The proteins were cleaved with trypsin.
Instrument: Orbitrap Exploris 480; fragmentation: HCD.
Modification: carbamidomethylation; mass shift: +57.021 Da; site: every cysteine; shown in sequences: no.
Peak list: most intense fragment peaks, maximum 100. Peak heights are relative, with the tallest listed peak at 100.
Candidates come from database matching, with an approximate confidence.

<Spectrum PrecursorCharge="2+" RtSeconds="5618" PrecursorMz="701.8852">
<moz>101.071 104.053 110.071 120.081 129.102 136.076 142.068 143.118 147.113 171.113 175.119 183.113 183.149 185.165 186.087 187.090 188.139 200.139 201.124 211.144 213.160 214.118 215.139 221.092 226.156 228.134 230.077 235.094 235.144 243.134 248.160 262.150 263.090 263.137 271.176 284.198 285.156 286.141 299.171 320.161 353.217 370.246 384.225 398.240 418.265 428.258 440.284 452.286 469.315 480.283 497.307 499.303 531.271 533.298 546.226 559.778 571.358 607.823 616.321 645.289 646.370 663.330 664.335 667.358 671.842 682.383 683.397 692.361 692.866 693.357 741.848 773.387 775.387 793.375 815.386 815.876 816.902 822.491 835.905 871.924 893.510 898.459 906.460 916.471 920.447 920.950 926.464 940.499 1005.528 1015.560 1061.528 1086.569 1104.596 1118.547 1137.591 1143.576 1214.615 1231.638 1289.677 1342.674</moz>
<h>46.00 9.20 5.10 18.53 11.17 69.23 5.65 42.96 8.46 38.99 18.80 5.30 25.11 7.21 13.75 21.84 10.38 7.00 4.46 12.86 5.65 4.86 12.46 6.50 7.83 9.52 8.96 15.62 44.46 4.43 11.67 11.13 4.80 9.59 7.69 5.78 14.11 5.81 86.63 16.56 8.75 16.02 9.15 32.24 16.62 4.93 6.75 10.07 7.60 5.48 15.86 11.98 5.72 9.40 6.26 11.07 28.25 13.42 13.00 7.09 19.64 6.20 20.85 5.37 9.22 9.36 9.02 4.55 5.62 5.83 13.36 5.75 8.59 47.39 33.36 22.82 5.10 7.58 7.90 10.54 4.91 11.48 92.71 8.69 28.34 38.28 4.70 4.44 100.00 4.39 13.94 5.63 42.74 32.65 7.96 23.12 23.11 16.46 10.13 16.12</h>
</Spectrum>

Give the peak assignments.
147.113  y1+
248.160  y2+
418.265  y4+
533.298  y5+
664.335  y6+
793.375  y7+
906.460  y8+
1005.528  y9+
1104.596  y10+
1289.677  y12+
171.113  b2+
299.171  b3+
398.240  b4+
497.307  b5+
129.102  y1-H2O+
607.823  y11-H2O++
480.283  b5-NH3+
1137.591  b11-H2O+
143.118  a2+
271.176  a3+
370.246  a4+
469.315  a5+
285.156  internal GQV
286.141  internal DGI
384.225  internal GQVV
440.284  internal QVVI
101.071  imm(Q)
104.053  imm(M)

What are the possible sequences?
  LGQVVIEMDGITK | high, 99%